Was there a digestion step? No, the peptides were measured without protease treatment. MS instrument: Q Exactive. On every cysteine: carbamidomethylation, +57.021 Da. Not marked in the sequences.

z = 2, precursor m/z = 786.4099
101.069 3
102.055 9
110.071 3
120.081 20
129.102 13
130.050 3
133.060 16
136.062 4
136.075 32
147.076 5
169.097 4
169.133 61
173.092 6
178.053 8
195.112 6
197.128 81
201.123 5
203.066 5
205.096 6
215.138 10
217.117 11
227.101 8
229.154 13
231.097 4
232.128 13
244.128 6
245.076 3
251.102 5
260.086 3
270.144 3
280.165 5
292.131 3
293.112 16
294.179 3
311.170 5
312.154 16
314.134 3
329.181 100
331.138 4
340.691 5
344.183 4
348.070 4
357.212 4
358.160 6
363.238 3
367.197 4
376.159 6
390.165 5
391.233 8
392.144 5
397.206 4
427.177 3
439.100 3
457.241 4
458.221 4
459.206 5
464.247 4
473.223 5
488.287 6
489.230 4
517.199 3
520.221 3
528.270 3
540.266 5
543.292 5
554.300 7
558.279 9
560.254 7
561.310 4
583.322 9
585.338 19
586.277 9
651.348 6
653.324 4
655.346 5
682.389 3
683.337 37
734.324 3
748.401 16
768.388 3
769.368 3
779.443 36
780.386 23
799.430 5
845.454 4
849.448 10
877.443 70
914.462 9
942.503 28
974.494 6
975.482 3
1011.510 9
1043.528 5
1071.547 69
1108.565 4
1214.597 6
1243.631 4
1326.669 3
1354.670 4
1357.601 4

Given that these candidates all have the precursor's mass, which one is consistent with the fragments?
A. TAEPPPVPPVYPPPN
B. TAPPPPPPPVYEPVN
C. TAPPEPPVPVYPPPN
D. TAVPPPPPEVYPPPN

Option: B; peptide: TAPPPPPPPVYEPVN.

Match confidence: very high
Peak annotations: y3 329.181, int(PPPVYE) 683.337, imm(Y) 136.075, int(PPPPPV) 585.338, y1 133.060, y3-NH3 312.154, y2 232.128, y8 914.462, y9 1011.510, imm(E) 102.055, int(PPPPPP) 583.322, int(PPPV) 391.233, b2 173.092, int(PPPPV) 488.287, int(PPPPVY) 651.348, b6-H2O 543.292, y3-H2O 311.170, int(YEP) 390.165, b12 1243.631, y10 1108.565, b5 464.247, b4 367.197, int(PPVY) 457.241, int(PVYE) 489.230, y4 458.221, int(PPV) 294.179, b3 270.144